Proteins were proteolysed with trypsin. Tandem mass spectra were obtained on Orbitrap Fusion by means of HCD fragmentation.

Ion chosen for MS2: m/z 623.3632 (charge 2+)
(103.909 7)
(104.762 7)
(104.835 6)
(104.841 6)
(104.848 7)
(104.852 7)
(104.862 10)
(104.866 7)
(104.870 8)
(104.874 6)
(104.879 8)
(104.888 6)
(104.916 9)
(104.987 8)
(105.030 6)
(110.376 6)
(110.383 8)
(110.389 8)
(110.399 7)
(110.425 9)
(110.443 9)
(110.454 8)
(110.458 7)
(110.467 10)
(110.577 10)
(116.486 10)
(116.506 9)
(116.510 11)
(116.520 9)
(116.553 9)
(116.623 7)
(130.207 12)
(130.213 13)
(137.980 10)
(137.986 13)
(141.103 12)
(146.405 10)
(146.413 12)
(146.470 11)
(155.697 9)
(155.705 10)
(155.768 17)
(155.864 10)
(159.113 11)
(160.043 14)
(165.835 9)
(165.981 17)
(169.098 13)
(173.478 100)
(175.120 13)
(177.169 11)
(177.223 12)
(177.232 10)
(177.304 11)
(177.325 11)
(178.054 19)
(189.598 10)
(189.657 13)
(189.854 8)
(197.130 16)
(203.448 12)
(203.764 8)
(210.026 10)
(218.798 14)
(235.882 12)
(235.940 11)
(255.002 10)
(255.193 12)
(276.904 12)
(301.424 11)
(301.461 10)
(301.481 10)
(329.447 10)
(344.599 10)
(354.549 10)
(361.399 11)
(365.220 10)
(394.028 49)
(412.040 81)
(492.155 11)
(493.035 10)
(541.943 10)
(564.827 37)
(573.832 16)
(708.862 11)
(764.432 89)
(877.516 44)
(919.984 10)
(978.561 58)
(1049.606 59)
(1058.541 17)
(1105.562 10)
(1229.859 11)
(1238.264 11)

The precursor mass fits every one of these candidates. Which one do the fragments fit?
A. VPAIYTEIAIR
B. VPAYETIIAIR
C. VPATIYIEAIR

C = VPATIYIEAIR.

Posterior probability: 0.99
Identified fragments:
175.120	y1
764.432	y6
877.516	y7
978.561	y8
1049.606	y9
573.832	y10^2
197.130	b2
564.827	y10-18^2